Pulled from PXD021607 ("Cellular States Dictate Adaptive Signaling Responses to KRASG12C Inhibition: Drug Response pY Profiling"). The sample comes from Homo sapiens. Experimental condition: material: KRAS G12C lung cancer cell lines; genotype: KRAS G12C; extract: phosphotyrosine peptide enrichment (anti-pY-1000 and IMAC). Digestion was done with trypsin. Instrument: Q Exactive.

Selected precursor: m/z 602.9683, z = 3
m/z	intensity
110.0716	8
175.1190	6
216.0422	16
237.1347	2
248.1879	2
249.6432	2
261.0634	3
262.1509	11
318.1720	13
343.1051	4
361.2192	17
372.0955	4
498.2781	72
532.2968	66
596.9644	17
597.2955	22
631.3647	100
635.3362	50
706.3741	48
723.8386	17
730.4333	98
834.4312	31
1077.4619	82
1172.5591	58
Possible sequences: {"(+229.16)-STNVVY(+79.97)QAHHVSR": 0.99}
Precursor mass error: +3.0 ppm
Intensity explained: 99%
Cleavages seen: 10 of 12
Source protein: Bifunctional 3'-phosphoadenosine 5'-phosphosulfate synthase 2 (PAPSS2, O95340)
Location: 15-27
Taxon: Homo sapiens
Neutral mass: 1805.883 Da
Residues the ladder does not order: S1-N3
What each peak is:
110.0716	8	immonium H
175.1190	6	y1
216.0422	16	immonium Y(ph)
237.1347	2	int HV
248.1879	2	unknown
249.6432	2	y4 2+
261.0634	3	unknown
262.1509	11	y2
318.1720	13	y5 2+
343.1051	4	int VY(+79.97)
361.2192	17	y3
372.0955	4	int Y(+79.97)Q
498.2781	72	y4
532.2968	66	b3
596.9644	17	precursor-H2O 3+
597.2955	22	precursor-NH3 3+
631.3647	100	b4
635.3362	50	y5
706.3741	48	y6
723.8386	17	b10 2+
730.4333	98	b5
834.4312	31	y7
1077.4619	82	y8
1172.5591	58	b8